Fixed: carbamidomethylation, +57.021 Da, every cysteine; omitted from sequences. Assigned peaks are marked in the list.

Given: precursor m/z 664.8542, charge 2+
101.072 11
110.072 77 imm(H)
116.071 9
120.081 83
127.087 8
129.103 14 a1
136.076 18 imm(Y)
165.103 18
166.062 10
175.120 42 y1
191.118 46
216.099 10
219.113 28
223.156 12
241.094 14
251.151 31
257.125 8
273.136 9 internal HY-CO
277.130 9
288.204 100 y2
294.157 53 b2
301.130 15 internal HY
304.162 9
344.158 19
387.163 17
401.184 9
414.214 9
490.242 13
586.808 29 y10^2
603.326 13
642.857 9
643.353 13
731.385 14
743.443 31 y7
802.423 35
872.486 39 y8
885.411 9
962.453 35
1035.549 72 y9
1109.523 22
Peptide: (carb)-LHYEGLVADLR
Reliability: likely, 80%

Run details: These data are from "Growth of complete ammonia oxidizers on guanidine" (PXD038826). The biological source of the sample is Candidatus Nitrospira inopinata. Cleavage enzyme: trypsin. Fragmentation by HCD; spectra measured on Q Exactive HF.